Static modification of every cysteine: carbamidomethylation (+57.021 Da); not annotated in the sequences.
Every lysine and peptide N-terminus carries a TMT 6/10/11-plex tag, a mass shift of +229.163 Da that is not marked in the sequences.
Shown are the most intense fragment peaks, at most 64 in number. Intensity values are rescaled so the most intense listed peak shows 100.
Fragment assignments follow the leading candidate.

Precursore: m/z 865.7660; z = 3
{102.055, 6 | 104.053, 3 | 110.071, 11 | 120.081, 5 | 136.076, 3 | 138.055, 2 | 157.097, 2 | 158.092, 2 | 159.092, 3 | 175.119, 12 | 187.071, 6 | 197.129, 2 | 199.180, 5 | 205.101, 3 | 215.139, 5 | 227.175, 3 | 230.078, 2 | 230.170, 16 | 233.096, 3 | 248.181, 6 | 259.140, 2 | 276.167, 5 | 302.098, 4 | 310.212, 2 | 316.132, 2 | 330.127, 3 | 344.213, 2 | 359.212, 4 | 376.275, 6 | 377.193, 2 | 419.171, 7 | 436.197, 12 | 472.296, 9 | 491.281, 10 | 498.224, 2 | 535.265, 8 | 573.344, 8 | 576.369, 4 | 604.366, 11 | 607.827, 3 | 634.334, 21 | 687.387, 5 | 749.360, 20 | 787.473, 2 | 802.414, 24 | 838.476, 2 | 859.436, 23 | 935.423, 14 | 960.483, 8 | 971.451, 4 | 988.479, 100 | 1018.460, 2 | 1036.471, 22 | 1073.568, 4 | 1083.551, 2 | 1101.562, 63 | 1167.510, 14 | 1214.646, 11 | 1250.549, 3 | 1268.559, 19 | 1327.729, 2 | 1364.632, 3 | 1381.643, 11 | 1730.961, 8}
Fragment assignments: imm E (102.06), imm M (104.05), y1-NH3 (158.09), y1 (175.12), internal GE (187.07), internal LT-H2O (197.13), internal LI-CO (199.18), internal TM-CO (205.10), internal LT (215.14), internal LI (227.18), internal ND (230.08), cleaved tag (230.17), internal TM (233.10), y2-NH3 (259.14), y2 (276.17), internal DGE (302.10), internal DDV (330.13), b1 (359.21), y3-NH3 (419.17), y3 (436.20), b2 (472.30), y4 (535.27), b3 (573.34), y5 (634.33), b4 (687.39), y6 (749.36), b5 (802.41), b6 (859.44), y8 (935.42), a7 (960.48), b7-NH3 (971.45), b7 (988.48), y9-H2O (1018.46), y9 (1036.47), a8 (1073.57), b8-H2O (1083.55), b8 (1101.56), y10 (1167.51), b9 (1214.65), y11-H2O (1250.55), y11 (1268.56), b10 (1327.73), y12 (1381.64)
Potential peptides:
* ELTNDGELILTMTADDVVCTR (prob. 99%)
Molecular formula: C105[13C]4H184N27[15N]O40S2
Theoretical neutral mass: 2594.2771 Da
Mass error: -0.3 ppm
Intensity explained: 85%
Backbone bonds with an ion: 19 of 20
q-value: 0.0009
Neutral mass: 2594.276 Da
Residues whose order the peaks leave open: A14-D15

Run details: The sample analysed here came from Homo sapiens. Pilot study mapping proteome and phosphoproteome changes in Barrett's esophagus lesions versus paired adjacent normal squamous tissue and biopsies from non-Barrett's patients. Two cohorts of ten biopsies each (discovery, deeply fractionated; validation, shallow) were TMT-multiplexed, with phosphopeptide enrichment. The sample: material: esophageal biopsy; multiplexed: Barrett's esophagus, paired adjacent normal and non-Barrett's control biopsies. Proteins were cut into peptides with trypsin. The instrument in this experiment was Q Exactive HF-X. Fragments with a clear isotope pattern were recalculated as singly charged ions.